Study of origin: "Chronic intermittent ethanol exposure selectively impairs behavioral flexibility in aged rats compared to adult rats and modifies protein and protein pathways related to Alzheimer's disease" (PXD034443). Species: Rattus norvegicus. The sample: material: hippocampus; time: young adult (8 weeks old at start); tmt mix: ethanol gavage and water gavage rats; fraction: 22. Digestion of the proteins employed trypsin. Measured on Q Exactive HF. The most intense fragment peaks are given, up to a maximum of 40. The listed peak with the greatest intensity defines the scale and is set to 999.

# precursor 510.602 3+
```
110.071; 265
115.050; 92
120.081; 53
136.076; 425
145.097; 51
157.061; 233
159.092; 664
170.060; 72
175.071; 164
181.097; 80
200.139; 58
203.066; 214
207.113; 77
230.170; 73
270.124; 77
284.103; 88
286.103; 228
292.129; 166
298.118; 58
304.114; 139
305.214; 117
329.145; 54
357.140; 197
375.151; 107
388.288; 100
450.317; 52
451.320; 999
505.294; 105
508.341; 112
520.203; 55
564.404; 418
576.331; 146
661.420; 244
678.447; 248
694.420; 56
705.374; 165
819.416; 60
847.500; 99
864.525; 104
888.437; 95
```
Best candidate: SDTAYQWNLK(tmtpro)
Match confidence: 99%
PTMs: a TMTpro tag on K10; Chemical formula: C63[13C]7H105N15[15N]2O21; Theoretical neutral mass: 1528.7846 Da; Bond coverage: 7 of 9; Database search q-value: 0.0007; Stretches of unproven order: S1-D2, Y5-Q6
Annotation: 451.320 [y1] | 159.092 [immonium W] | 136.076 [immonium Y] | 564.404 [y2] | 678.447 [y3] | 661.420 [y3-NH3] | 286.103 [b3-H2O] | 203.066 [b2] | 357.140 [b4-H2O] | 292.129 [int(YQ)] | 175.071 [a2] | 304.114 [b3] | 305.214 [tag ion] | 375.151 [b4] | 864.525 [y4] | 847.500 [y4-NH3] | 520.203 [b5-H2O]